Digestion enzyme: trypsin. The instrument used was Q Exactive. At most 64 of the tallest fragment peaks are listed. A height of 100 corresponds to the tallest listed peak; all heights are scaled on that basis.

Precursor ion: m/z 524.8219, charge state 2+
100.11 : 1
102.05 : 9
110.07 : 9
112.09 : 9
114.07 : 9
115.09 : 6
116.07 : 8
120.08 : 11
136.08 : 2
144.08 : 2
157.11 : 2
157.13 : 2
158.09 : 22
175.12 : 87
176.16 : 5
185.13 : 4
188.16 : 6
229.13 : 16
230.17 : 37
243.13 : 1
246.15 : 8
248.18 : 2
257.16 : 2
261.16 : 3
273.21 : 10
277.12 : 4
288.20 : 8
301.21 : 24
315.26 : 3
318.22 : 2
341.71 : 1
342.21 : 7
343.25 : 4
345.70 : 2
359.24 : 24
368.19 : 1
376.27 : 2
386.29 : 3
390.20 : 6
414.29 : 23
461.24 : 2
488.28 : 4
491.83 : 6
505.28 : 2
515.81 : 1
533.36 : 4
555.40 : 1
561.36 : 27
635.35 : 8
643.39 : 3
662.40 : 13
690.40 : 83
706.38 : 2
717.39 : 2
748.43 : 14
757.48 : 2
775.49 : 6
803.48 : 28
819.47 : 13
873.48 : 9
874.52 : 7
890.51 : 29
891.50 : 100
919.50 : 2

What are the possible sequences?
(tmt)-ALFELAR
Est. probability: 99%

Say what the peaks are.
Imm-E 102.05
Imm-R-NH3 112.09
Imm-F 120.08
y1-H2O+ 157.11
int. LA-CO 157.13
y1-NH3+ 158.09
y1+ 175.12
int. LA 185.13
y2-NH3+ 229.13
cleaved tag 230.17
int. EL 243.13
y2+ 246.15
int. LF 261.16
a1+ 273.21
int. FE 277.12
b1+ 301.21
y3-NH3+ 342.21
y3+ 359.24
a2+ 386.29
int. LFE 390.20
b2+ 414.29
int. FELA 461.24
y4+ 488.28
parent-H2O++ 515.81
a3+ 533.36
b3+ 561.36
y5+ 635.35
a4+ 662.40
b4+ 690.40
y6+ 748.43
a5+ 775.49
b5+ 803.48
b6+ 874.52

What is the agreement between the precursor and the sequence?
Against the calculated m/z of 524.8213, the error is +1.2 ppm.